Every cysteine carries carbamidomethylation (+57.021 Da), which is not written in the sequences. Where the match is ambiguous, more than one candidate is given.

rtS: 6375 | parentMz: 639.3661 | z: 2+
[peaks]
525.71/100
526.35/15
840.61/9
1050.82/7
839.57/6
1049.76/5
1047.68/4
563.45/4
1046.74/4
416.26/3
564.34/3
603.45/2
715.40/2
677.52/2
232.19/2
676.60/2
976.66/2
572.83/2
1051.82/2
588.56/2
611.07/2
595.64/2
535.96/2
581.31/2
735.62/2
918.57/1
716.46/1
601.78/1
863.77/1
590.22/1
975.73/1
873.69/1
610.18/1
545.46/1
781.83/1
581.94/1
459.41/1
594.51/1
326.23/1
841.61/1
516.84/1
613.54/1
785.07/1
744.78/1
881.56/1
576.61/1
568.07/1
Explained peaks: {"y2": 232.19, "y4": 416.26, "y9^2": 525.71, "y5": 563.45, "y6": 676.60, "b6": 715.40, "y7": 839.57, "b9": 1046.74, "y9": 1049.76}
Best match: DIPIYIFIAGR
Conf.: 0.99
PTMs: none; Chemical formula: C62H96N14O15; Calculated mass: 1276.7180 Da; Mass error: -0.2 ppm; Matched intensity: 60%; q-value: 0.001; Measured neutral mass: 1276.718 Da; Residues whose order the peaks leave open: D1-I2, P3-I4, I8-A9, G10-R11

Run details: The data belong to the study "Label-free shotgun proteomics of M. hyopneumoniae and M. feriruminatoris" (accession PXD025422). Species in the dataset: Mesomycoplasma hyopneumoniae 232 and Mycoplasma feriruminatoris. Sample details: strain: 232; material: cells; medium: Hayflick medium without glucose with 0.5% sodium pyruvate; time: 48 h growth. Protein digestion was performed with trypsin. Fragment spectra were generated by CID and measured on LTQ Orbitrap Velos. Low-resolution MS/MS; allow 0.5 m/z on fragment masses.